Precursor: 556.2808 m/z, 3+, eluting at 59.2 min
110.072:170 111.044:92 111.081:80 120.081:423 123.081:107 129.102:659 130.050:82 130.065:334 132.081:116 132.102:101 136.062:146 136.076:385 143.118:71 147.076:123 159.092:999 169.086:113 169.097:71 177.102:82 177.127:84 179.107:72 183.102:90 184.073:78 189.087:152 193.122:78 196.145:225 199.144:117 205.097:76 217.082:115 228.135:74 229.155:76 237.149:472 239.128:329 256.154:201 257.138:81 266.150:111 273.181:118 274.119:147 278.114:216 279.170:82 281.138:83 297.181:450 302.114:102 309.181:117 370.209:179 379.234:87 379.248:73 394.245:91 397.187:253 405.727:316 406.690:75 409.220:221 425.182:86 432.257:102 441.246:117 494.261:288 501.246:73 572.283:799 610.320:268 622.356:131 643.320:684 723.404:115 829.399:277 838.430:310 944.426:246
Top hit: SEKPPAIDWAYYRA
Assignment confidence: 0.99
Other candidates: nothing close
Molecular formula: C78H111N19O22
Cleavages seen: 7 of 13
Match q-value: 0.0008
Taxon: Mus musculus
Measured neutral mass: 1665.821 Da
Interpreted peaks: Y immonium = 136.076, W immonium = 159.092, a2 = 189.087, b2 = 217.082, internal-PPA = 266.150, internal-PPAI = 379.234, internal-KPPA = 394.245, y6-NH3++ = 406.690, y3 = 409.220, internal-PPAID = 494.261, y4 = 572.283, b6 = 610.320, y5 = 643.320, b7 = 723.404, y6 = 829.399, b8 = 838.430, y7 = 944.426

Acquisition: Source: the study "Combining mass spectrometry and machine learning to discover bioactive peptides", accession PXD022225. The sample material stems from Mus musculus. Peptidome map of seven metabolically active mouse tissues (liver, muscle, ileum, brain, pancreas, epididymal and subcutaneous fat) from four diabetes-research mouse groups: leptin receptor-deficient db/db versus db/+ on C57BL/KS, and C57BL/6J on low-fat versus high-fat diet, with 12 animals per group. The data were used to train a machine learning model that ranks candidate bioactive peptides, some of which were then tested for function. Recorded for this sample: material: brain; strain: C57BL/KS; genotype: Lepr db/+; health: lean control; time: age 15 weeks. Enzyme: none (no digestion step). Method used for fragmentation: HCD.